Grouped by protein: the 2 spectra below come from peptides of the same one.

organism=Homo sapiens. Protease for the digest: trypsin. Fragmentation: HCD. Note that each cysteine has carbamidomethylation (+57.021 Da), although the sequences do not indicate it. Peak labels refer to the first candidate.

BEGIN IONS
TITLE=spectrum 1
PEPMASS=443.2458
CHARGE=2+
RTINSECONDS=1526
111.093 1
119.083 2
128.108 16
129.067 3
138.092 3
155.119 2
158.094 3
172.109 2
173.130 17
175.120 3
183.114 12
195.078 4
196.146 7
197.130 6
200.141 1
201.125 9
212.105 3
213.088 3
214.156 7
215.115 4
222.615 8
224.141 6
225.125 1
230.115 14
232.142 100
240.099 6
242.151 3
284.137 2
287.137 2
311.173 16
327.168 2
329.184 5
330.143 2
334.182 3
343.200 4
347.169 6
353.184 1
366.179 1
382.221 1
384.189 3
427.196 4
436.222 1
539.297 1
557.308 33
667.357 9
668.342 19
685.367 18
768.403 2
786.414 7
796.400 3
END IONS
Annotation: 158.094: y1-NH3, 173.130: a2, 175.120: y1, 183.114: b2-H2O, 201.125: b2, 212.105: internal TQ-H2O, 213.088: internal PN(+0.98), 214.156: internal QL-CO, 215.115: y2-NH3, 222.615: y4 2+, 230.115: internal TQ, 232.142: y2, 242.151: internal QL, 311.173: b3-H2O, 329.184: b3, 330.143: y3-NH3, 343.200: internal TQL, 347.169: y3, 427.196: y4-NH3, 557.308: y5, 668.342: y6-NH3, 685.367: y6, 768.403: y7-H2O, 786.414: y7
Proposed sequence: VTQLPN(+0.98)GR
Estimated probability: 99%
Other possibilities: none close

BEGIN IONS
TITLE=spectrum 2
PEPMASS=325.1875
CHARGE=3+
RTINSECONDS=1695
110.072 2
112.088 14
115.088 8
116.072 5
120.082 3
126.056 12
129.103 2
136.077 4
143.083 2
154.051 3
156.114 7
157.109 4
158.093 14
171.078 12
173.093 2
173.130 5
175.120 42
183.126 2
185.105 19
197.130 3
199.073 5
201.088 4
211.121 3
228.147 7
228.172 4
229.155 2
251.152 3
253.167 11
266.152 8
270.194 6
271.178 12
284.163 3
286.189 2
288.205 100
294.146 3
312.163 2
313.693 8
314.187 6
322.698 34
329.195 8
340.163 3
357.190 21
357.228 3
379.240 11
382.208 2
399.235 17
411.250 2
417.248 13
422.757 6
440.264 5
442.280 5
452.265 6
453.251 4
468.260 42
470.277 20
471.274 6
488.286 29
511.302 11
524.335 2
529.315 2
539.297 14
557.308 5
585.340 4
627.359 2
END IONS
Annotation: 112.088: imm R-NH3, 157.109: y1-H2O, 158.093: y1-NH3, 173.093: internal AE-CO, 175.120: y1, 199.073: b2-H2O, 201.088: internal AE, 228.147: internal RA, 270.194: y2-H2O, 271.178: y2-NH3, 288.205: y2, 313.693: y5-H2O 2+, 314.187: y5-NH3 2+, 322.698: y5 2+, 357.190: internal RAE, 357.228: internal SLR, 379.240: y6 2+, 399.235: y3-H2O, 417.248: y3, 422.757: y7 2+, 468.260: b4-H2O, 470.277: y4-H2O, 488.286: y4, 529.315: a5, 539.297: b5-H2O, 557.308: b5, 627.359: y5-NH3
Proposed sequence: ESLRAELR
Estimated probability: 99%
Other possibilities: none close

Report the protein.
Programmed cell death protein 1 (PDCD1, Q15116).

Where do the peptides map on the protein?
VTQLPNGR (97-104), ESLRAELR (136-143).

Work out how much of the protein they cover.
covered=16; length=288 residues; coverage=6%